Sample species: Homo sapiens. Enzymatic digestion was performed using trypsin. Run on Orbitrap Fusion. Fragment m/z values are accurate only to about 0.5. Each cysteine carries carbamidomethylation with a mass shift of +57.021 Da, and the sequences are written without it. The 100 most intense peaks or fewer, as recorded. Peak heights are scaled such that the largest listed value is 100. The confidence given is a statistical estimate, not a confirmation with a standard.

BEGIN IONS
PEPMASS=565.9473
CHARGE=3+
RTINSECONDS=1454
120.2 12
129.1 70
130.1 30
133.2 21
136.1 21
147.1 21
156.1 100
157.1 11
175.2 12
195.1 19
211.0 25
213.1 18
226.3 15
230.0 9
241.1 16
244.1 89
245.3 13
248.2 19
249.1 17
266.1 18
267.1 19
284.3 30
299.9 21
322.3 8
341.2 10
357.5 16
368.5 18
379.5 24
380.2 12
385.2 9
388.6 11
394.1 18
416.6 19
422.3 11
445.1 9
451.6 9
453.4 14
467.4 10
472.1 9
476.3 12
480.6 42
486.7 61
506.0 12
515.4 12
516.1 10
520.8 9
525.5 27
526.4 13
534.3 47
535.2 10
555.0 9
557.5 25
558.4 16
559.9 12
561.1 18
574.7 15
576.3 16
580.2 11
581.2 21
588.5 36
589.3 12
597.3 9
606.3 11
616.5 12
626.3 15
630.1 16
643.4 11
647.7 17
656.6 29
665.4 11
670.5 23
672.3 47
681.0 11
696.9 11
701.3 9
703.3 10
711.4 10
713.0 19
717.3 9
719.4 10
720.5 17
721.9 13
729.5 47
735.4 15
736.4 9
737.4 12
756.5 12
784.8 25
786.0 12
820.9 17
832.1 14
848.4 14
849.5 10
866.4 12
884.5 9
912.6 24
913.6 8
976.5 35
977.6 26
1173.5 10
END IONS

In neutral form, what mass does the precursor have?
Neutral mass: 1694.820 Da; formula: (m/z − 1.00728) × 3.

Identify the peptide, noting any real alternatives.
KYFHHNSDFYIPK
How sure: almost certain, 99%
Could also be: n/a

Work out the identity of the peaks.
m/z 147.1: y1
m/z 244.1: y2
m/z 561.1: y9^2+
m/z 576.3: b4
m/z 515.4: b8^2+
m/z 588.5: b9^2+
m/z 670.5: b10^2+
m/z 129.1: y1-H2O
m/z 422.3: b3-NH3
m/z 120.2: F immonium
m/z 136.1: Y immonium

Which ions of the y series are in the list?
y1, y2 and y9.

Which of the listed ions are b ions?
b4, b8, b9 and b10.

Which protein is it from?
Low affinity immunoglobulin gamma Fc region receptor III-A (FCGR3A, P08637), residues 149 to 161.